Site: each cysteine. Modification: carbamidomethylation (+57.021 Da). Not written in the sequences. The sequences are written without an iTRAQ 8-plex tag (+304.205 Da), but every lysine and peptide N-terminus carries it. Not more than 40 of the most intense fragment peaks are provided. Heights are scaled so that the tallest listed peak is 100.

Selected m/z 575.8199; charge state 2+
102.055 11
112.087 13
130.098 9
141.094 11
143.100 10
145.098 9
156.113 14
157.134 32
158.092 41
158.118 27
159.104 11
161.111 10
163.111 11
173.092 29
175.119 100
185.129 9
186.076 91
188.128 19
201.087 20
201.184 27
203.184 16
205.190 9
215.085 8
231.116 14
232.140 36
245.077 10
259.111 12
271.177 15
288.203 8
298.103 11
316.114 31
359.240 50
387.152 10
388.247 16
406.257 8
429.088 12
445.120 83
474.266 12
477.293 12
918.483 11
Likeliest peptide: TAAEDAIR
Match probability: 0.99
Share of listed intensity explained: 36% | Cleavages seen: 6 of 7 | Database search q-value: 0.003 | Precursor neutral mass: 1149.625 Da
What each peak is: y1 at 175.119, y2 at 288.203, y3 at 359.240, y4 at 474.266, b1 at 406.257, b2 at 477.293, y1-NH3 at 158.092, y2-NH3 at 271.177, int AED-H2O at 298.103, int AED at 316.114, int AAED at 387.152, imm E at 102.055, imm R-NH3 at 112.087

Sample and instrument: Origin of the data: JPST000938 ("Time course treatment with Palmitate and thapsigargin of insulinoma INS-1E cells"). The sample comes from Rattus rattus. The protein sample was treated with trypsin for digestion. MS/MS on LTQ Orbitrap Velos, fragmentation by HCD.